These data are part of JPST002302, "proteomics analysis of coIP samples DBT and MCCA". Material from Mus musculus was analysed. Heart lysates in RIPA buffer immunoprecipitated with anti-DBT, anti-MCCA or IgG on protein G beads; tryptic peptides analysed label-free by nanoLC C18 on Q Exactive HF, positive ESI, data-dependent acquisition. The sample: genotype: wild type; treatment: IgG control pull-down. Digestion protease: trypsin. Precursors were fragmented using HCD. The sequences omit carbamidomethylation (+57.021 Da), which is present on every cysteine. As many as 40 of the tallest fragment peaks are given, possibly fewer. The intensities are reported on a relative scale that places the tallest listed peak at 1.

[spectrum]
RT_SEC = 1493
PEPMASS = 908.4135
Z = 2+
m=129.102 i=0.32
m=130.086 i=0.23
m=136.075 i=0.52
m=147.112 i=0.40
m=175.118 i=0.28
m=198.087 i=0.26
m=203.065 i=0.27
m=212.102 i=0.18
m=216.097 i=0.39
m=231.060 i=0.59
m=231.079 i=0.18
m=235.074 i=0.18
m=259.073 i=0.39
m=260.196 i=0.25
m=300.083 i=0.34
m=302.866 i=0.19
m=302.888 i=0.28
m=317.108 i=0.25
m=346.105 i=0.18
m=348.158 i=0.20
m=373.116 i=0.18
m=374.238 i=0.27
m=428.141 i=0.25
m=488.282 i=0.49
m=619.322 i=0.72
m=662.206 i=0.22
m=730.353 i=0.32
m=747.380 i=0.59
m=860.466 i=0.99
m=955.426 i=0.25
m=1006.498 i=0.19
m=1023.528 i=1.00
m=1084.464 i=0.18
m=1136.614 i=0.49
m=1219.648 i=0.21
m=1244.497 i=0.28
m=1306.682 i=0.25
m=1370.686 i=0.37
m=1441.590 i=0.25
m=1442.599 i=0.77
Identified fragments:
y1-18	129.102
y1-17	130.086
Imm-Y	136.075
y1	147.112
int. SQ-18	198.087
a2	203.065
int. SQ	216.097
b2	231.060
int. SM[+15.9949]	235.074
y2	260.196
b3-18	300.083
int. SM[+15.9949]L	348.158
y3	374.238
b4-18	428.141
y4	488.282
y5	619.322
b6-18	662.206
y6-17	730.353
y6	747.380
y7	860.466
y8-17	1006.498
y8	1023.528
y9	1136.614
y10-64	1219.648
y11-64	1306.682
y11	1370.686
b12	1442.599
Peptide matches:
#1 DDSQSM[+15.9949]LYLQMNNLK 0.99
Modified residues: oxidation on M6
Elemental formula: C75H122N20O28S2
Theoretical neutral mass: 1814.8179 Da
Matched intensity: 78%
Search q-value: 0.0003
Measured neutral mass: 1814.812 Da
Residues the ladder does not order: S3-Q4, S5-M6